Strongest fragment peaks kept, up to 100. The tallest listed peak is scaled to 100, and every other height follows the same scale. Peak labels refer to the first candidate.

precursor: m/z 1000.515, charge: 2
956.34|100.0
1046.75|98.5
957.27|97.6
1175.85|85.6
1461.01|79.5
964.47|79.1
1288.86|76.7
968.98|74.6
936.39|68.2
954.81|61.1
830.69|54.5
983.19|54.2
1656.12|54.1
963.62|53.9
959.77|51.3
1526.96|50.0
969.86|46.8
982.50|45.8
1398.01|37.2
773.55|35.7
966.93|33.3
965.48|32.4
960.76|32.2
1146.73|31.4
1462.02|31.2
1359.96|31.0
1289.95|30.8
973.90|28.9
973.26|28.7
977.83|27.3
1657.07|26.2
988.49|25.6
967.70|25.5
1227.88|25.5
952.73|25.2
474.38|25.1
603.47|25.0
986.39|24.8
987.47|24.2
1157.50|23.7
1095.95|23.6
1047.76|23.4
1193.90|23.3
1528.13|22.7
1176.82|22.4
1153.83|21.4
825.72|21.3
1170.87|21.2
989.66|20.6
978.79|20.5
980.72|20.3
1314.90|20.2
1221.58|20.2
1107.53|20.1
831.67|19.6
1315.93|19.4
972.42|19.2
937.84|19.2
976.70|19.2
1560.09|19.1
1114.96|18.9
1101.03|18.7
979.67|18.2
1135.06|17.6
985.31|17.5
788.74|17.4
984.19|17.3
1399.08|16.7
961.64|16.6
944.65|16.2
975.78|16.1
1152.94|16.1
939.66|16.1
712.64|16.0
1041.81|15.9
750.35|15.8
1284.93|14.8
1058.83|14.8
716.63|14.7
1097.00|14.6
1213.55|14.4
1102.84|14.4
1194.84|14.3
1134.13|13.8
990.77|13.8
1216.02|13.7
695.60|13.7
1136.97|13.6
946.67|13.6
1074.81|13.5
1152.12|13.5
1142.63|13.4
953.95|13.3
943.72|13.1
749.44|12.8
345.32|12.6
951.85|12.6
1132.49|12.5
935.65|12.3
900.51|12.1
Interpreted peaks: 345.32 y3, 474.38 y4, 603.47 y5, 716.63 y6, 773.55 y7, 830.69 y8, 959.77 y9, 1046.75 y10, 1175.85 y11, 1288.86 y12, 1359.96 y13, 1461.01 y14, 1560.09 y15, 712.64 b8, 825.72 b9, 954.81 b10, 1041.81 b11, 1170.87 b12, 1227.88 b13, 1284.93 b14, 1398.01 b15, 1526.96 b16, 1656.12 b17, 695.60 b8-NH3, 937.84 b10-NH3, 1152.94 b12-H2O, 1153.83 b12-NH3, 831.67 y8 M+1, 960.76 y9 M+1, 1047.76 y10 M+1, 1176.82 y11 M+1, 1289.95 y12 M+1, 1399.08 b15 M+1, 1462.02 y14 M+1, 1528.13 b16 M+1, 1657.07 b17 M+1
Possible sequences:
1. AIANAVTALESEGGIEEPTK - 0.99
PTMs: none; Calculated monoisotopic mass: 1999.0110 Da; Backbone bonds with an ion: 13 of 19; Precursor neutral mass: 1999.015 Da

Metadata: The sample analysed here came from Selaginella moellendorffii. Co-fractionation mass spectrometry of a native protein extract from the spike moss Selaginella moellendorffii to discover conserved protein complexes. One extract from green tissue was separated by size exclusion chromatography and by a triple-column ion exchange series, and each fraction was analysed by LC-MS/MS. Recorded for this sample: run type: fraction series; material: green tissue; extract: native protein extract, size exclusion chromatography; fraction: SEC fraction 23. Digest: trypsin. The instrument in this experiment was Orbitrap Fusion Lumos. Expect fragment mass errors of up to 0.5 m/z.